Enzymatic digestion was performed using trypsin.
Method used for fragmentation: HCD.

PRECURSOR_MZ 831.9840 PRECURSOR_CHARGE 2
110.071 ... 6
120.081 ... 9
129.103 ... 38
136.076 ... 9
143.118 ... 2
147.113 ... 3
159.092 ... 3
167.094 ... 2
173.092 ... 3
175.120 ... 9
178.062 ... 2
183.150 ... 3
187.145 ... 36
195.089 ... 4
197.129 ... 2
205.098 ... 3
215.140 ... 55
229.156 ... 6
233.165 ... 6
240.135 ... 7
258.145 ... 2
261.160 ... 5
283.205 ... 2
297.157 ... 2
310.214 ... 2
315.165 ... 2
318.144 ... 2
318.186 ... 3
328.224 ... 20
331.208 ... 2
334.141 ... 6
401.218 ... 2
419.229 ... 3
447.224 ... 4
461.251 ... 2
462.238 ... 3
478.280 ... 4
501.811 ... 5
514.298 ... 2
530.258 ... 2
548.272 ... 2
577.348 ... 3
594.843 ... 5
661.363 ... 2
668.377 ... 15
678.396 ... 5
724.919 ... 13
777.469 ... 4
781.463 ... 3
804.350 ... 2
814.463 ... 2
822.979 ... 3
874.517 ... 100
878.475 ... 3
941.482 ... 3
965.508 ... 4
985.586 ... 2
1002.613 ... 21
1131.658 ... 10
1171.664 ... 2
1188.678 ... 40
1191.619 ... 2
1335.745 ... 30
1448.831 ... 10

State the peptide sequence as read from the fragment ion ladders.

Neutral mass 1661.953 Da (precursor m/z 831.9840, 2+).

y ions, from the C-terminus, starting at water plus a proton (19.018):
y1 175.120: +156.102 = R
y(n) 331.208: +156.088 = perhaps R, or G + V (order unknown)
y(n) 478.280: +147.072 = F
y(n) 577.348: +99.068 = V
y(n) 678.396: +101.048 = T
y(n) 777.469: +99.073 = V
y(n) 874.517: +97.048 = P
y(n) 1002.613: +128.096 = K
y(n) 1131.658: +129.045 = E
y(n) 1188.678: +57.020 = G
y(n) 1335.745: +147.067 = F
y(n) 1448.831: +113.086 = L/I
Step from the final y ion to the whole peptide (MH+): 214.13 = perhaps L/I + T (order unknown)

For the b series, read from the N-terminus and start from a proton (1.007):
b2 215.140: +214.133 = perhaps L/I + T (order unknown)
b3 328.224: +113.084 = L/I
b(n) 661.363: +333.139 = perhaps F + W (order unknown)

What the steps support is [gap 214.133]LFGEKPVTVF[gap 156.088]R; they leave the rest open. Any L could be I.

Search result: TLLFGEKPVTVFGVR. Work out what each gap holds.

214.133 Da is TL, whose residues add up to 214.132.
156.088 Da is GV, whose residues add up to 156.090.
Calculated mass 1661.950 Da; observed 1661.953 Da.

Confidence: 99%
Assignments: y8 874.517 | b2 215.140 | y11 1188.678 | a2 187.145 | y12 1335.745 | y9 1002.613 | b3 328.224 | y12^2 668.377 | y13^2 724.919 | y10 1131.658 | y13 1448.831 | y1 175.120 | imm. F 120.081 | EK-H2O internal 240.135 | LF-CO internal 233.165 | FGE internal 334.141 | y6 678.396 | LF internal 261.160 | y9^2 501.811 | y11^2 594.843 | y7 777.469 | LFGE internal 447.224 | y4 478.280 | y5 577.348 | FG internal 205.098 | y14^2 781.463 | prec-H2O^2 822.979 | FGEK internal 462.238 | GEK internal 315.165 | b6 661.363 | GEK-H2O internal 297.157 | y3 331.208 | EK internal 258.145 | b2-H2O 197.129 | b3-H2O 310.214 | y4-NH3 461.251